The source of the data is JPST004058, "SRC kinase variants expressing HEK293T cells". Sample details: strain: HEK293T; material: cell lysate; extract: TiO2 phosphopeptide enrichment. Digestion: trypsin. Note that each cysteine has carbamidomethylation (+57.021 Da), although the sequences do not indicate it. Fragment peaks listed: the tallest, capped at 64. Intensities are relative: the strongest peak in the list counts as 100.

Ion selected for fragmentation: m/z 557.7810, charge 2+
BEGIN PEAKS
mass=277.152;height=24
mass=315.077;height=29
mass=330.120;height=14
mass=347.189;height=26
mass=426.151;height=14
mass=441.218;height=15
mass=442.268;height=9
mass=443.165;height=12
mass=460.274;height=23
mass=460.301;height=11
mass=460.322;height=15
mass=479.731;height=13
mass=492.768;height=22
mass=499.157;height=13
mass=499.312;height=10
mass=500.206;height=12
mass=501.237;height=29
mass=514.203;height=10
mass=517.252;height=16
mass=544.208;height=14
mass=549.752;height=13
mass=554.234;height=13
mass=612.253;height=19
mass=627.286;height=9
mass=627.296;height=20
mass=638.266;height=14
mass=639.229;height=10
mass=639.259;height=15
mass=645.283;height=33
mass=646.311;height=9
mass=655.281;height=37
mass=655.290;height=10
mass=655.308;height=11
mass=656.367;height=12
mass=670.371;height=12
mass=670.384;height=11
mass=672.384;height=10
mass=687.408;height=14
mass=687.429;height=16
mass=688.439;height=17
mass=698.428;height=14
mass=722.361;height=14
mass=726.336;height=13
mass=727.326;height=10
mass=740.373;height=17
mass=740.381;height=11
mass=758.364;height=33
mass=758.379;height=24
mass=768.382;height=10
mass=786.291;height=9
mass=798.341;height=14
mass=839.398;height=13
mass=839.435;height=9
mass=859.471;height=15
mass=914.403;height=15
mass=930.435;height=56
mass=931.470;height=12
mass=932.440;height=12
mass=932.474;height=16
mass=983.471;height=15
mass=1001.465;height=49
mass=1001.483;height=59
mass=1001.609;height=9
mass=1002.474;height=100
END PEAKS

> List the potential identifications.
1) LAY[Phospho]QVLAEK (0.99)

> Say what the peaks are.
347.189 y3 | 460.274 y4 | 687.408 y6 | 930.435 y7 | 1001.465 y8 | 501.237 y8++ | 655.281 b5 | 768.382 b6 | 839.398 b7 | 442.268 y4-H2O | 670.371 y6-NH3 | 983.471 y8-H2O | 638.266 b5-NH3 | 627.286 a5 | 740.373 a6

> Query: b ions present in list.
b5, b6 and b7.

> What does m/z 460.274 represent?
At m/z 460.274 the ion is y4, which denotes the last 4 residues (LAEK), charge 1+.

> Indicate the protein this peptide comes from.
Condensin complex subunit 3 (NCAPG, Q9BPX3), residues 227 to 235.

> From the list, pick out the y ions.
y3, y4, y6, y7 and y8.